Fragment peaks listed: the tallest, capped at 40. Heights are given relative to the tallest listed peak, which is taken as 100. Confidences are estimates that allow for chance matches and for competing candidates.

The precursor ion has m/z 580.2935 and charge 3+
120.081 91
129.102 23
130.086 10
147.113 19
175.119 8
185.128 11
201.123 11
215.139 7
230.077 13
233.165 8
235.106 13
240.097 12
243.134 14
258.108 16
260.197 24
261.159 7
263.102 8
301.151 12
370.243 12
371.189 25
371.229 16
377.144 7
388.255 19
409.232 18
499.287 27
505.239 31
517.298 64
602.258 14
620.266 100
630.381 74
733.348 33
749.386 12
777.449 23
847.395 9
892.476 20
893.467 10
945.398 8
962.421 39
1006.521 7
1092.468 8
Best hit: KGDGFDLNDFLEQLK (high, 99%)
Mods: none; Chemical formula: C78H119N19O26; Monoisotopic mass: 1737.8574 Da; Mass error: +0.7 ppm; Bonds covered: 11 of 14; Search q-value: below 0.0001; Precursor neutral mass: 1737.859 Da; Order taken from the database: K1-D3, G4-F5
Marked peaks:
120.081 91 immonium F
129.102 23 y1-H2O
130.086 10 y1-NH3
147.113 19 y1
175.119 8 ?
185.128 11 ?
201.123 11 ?
215.139 7 internal-LE-CO
230.077 13 internal-ND
233.165 8 internal-FL-CO
235.106 13 internal-FD-CO
240.097 12 internal-EQ-H2O
243.134 14 internal-LE
258.108 16 internal-EQ
260.197 24 y2
261.159 7 internal-FL
263.102 8 internal-FD
301.151 12 b3
370.243 12 y3-H2O
371.189 25 internal-LEQ
371.229 16 y3-NH3
377.144 7 internal-NDF
388.255 19 y3
409.232 18 ?
499.287 27 y4-H2O
505.239 31 b5
517.298 64 y4
602.258 14 b6-H2O
620.266 100 b6
630.381 74 y5
733.348 33 b7
749.386 12 ?
777.449 23 y6
847.395 9 b8
892.476 20 y7
893.467 10 ?
945.398 8 b9-NH3
962.421 39 b9
1006.521 7 y8
1092.468 8 b10-NH3

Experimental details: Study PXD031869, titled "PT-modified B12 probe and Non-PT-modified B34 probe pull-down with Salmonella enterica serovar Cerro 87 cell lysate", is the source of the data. Origin (species): Salmonella enterica subsp. enterica serovar Cerro. Conditions of this sample: strain: Cerro 87; material: cell lysate pull-down; medium: LB; treatment: PT-modified DNA probe B12 pull-down. Digestion was done with trypsin. Which instrument? Q Exactive.